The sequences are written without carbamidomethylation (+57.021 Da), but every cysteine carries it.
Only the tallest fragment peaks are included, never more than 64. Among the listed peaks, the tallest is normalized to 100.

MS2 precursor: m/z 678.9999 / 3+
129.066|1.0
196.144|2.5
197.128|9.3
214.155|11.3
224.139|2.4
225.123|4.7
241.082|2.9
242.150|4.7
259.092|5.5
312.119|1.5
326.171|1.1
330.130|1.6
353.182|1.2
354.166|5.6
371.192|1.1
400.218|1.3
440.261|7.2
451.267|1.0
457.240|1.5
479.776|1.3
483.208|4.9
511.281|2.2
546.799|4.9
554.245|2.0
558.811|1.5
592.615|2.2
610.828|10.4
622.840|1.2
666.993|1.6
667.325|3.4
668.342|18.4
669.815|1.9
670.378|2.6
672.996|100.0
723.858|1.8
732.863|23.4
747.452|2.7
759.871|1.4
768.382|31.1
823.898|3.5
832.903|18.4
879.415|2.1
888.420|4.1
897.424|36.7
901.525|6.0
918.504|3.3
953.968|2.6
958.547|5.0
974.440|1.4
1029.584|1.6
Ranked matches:
1. QIEEAEDQANQTLARYR	confident
Modified residues: none | Molecular formula: C84H135N27O32 | Theoretical neutral mass: 2033.9766 Da | Precursor error: +0.6 ppm | Intensity explained: 83% | Neutral mass: 2033.978 Da | Residues the ladder does not order: N10-R17
Peaks accounted for:
  214.155 a2
  224.139 b2-H2O
  225.123 b2-NH3
  241.082 internal EE-H2O
  242.150 b2
  259.092 internal EE
  312.119 internal EEA-H2O
  330.130 internal EEA
  353.182 b3-H2O
  354.166 b3-NH3
  371.192 b3
  457.240 internal NQTL
  483.208 b4-NH3
  511.281 y8^2+
  546.799 y9^2+
  554.245 b5-NH3
  610.828 y10^2+
  668.342 y11^2+
  672.996 prec-H2O^3+
  723.858 y12-H2O^2+
  732.863 y12^2+
  759.871 y13-NH3^2+
  768.382 y13^2+
  823.898 y14-H2O^2+
  832.903 y14^2+
  888.420 y15-H2O^2+
  897.424 y15^2+
  953.968 y16^2+

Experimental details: Sample conditions: run type: standard. Fragmentation method: HCD. No biological sample was used; the peptides were synthesised.